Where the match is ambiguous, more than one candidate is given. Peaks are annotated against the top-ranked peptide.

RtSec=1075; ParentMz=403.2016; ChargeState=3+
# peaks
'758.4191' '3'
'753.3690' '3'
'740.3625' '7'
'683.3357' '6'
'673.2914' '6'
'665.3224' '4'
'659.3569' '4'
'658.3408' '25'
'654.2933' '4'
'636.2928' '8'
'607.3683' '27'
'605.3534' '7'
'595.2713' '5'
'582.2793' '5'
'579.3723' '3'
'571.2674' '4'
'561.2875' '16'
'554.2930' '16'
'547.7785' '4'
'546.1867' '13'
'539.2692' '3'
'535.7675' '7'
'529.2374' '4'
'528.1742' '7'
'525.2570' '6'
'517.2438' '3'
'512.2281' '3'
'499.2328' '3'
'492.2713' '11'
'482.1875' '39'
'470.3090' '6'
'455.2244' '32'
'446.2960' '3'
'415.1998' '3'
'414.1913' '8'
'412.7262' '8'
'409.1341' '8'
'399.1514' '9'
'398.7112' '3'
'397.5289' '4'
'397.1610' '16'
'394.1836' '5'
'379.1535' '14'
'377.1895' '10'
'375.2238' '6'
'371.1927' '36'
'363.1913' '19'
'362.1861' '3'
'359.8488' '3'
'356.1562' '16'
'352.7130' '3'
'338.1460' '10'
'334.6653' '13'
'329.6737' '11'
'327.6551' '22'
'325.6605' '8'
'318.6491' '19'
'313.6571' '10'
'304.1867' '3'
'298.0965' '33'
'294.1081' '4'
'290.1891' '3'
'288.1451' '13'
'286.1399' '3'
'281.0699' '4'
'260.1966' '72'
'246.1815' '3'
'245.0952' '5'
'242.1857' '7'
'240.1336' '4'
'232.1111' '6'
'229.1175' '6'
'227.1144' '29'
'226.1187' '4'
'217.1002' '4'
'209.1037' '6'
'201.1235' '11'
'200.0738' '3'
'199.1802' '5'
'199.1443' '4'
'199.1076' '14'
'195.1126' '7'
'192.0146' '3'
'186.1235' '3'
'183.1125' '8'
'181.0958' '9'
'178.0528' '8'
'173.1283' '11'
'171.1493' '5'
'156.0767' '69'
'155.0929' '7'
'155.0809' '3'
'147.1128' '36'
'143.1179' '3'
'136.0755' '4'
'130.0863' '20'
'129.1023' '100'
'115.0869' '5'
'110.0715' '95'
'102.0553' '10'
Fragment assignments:
* 156.0767 = y1
* 227.1144 = y2
* 356.1562 = y3
* 455.2244 = y4
* 554.2930 = y5
* 683.3357 = y6
* 535.7675 = y9++
* 298.0965 = b2
* 397.1610 = b3
* 525.2570 = b4
* 327.6551 = b5++
* 753.3690 = b6
* 377.1895 = b6++
* 209.1037 = y2-H2O
* 338.1460 = y3-H2O
* 665.3224 = y6-H2O
* 379.1535 = b3-H2O
* 636.2928 = b5-H2O
* 318.6491 = b5-H2O++
* 397.5289 = parent-NH3+++
* 517.2438 = int. C(+57.02)VKE
* 102.0553 = Imm-E
* 110.0715 = Imm-H
Proposed peptide: HC(+57.02)VKEVVEAH (0.99)
Calculated mass: 1206.5815 Da
Protein match: Glutamine amidotransferase-like class 1 domain-containing protein 3, mitochondrial (GATD3, P0DPI2)
Position in protein: 220-229
Species: Homo sapiens
Neutral mass: 1206.583 Da
Order taken from the database: none

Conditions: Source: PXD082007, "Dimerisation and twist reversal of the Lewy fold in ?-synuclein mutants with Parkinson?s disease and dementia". Organism of origin: Homo sapiens. The sample was digested using trypsin. Fragmentation | HCD.